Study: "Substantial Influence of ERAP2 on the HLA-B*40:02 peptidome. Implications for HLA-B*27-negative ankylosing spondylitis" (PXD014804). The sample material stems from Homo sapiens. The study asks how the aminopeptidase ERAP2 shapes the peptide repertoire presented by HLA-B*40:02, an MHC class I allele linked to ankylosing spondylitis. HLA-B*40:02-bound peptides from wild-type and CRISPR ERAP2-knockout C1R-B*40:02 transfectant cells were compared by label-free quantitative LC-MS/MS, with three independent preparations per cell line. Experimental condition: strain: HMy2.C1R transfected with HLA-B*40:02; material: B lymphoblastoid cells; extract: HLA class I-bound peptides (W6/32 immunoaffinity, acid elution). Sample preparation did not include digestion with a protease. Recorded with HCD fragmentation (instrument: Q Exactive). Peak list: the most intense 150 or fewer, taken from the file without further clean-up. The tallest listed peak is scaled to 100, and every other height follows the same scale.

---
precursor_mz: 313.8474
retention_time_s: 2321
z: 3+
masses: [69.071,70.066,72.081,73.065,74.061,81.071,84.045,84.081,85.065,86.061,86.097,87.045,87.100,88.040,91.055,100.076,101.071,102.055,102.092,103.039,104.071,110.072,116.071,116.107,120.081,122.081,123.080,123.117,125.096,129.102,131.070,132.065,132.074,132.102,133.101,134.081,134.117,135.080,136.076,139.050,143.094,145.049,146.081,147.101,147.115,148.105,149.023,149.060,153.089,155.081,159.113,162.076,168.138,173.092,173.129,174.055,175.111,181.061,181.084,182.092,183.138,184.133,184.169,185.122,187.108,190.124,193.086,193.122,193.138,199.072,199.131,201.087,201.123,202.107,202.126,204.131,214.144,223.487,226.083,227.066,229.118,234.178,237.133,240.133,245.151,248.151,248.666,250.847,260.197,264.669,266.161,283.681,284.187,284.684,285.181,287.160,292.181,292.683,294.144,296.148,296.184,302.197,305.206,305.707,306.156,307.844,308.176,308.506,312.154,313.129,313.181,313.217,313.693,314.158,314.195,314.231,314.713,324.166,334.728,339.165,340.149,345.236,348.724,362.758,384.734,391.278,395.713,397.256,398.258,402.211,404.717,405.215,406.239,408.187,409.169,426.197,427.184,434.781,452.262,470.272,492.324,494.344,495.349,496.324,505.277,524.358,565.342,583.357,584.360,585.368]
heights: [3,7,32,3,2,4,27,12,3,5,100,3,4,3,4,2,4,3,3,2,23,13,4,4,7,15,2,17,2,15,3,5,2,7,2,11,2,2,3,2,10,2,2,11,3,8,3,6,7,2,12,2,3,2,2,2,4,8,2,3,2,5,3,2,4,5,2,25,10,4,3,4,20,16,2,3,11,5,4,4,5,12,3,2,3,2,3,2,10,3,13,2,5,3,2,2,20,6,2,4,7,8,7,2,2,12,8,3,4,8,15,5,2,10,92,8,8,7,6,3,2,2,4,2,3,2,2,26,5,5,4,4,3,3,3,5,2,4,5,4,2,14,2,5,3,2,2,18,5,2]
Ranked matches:
- QDISVHKL	near certain, 99%
Modifications: none; Molecular formula: C41H70N12O13; Monoisotopic mass: 938.5185 Da; Share of listed intensity explained: 36%; Bond coverage: 7 of 7; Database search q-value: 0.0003; Organism: Homo sapiens
Annotated peaks: immonium V = 72.081, immonium Q-NH3 = 84.045, immonium K-NH3 = 84.081, immonium L/I = 86.097, immonium L/I 13C = 87.100, immonium D = 88.040, a1+ = 101.071, immonium H = 110.072, y1+ = 132.102, y3++ = 199.131, b2-H2O+ = 226.083, b2-NH3+ = 227.066, y4++ = 248.666, y2+ = 260.197, y5++ = 292.181, y5++ 13C = 292.683, SVH-H2O internal = 306.156, precursor-H2O+++ = 307.844, precursor-H2O+++ 13C = 308.176, SVH internal = 324.166, b3-H2O+ = 339.165, b3-NH3+ = 340.149, y6++ = 348.724, b7-H2O++ = 395.713, y3+ = 397.256, y3+ 13C = 398.258, b7++ = 404.717, b7++ 13C = 405.215, y7++ = 406.239, b4-H2O+ = 426.197, b4-NH3+ = 427.184, SVHK internal = 452.262, y4+ = 496.324, y5-H2O+ = 565.342, y5+ = 583.357, y5+ 13C = 584.360, y5+ 13C2 = 585.368